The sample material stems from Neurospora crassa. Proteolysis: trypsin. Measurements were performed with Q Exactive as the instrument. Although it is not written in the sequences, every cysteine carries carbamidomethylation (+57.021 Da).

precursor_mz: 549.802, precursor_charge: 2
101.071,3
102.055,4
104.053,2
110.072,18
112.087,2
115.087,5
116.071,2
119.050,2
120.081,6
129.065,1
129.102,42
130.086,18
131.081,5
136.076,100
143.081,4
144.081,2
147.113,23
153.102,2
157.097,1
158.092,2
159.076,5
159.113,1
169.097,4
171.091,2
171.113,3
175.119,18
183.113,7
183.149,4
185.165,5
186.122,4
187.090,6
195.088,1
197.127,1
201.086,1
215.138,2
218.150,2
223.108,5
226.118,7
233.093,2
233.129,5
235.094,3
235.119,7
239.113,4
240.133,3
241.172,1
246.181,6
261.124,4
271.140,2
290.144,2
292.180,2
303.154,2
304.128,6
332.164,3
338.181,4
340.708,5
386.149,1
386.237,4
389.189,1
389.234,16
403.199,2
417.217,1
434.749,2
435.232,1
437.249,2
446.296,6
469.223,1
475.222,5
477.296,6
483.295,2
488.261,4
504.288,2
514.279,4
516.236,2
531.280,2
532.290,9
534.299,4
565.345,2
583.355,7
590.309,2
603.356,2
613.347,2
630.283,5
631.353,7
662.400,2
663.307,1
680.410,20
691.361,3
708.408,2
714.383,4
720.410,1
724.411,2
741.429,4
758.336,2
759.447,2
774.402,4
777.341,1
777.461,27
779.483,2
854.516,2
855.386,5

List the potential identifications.
ASYPPHTVVK
ID confidence: very strong, 99%

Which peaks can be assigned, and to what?
136.076,immonium Y
129.102,y1-H2O
777.461,y7
147.113,y1
680.410,y6
130.086,y1-NH3
110.072,immonium H
389.234,y7 2+
532.290,internal-PPHTV
235.119,internal-PH
583.355,y5
631.353,internal-PPHTVV
446.296,y4
304.128,b3-H2O
246.181,y2
159.076,b2
340.708,y6 2+
233.129,internal-YP-CO
131.081,a2
261.124,internal-YP
534.299,internal-PHTVV
239.113,internal-HT
514.279,y9 2+
338.181,internal-HTV
759.447,y7-H2O
565.345,y5-H2O
437.249,internal-HTVV
292.180,y5 2+
662.400,y6-H2O
435.232,internal-PHTV

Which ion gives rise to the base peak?
m/z 136.076 represents immonium Y, namely the immonium ion of tyrosine.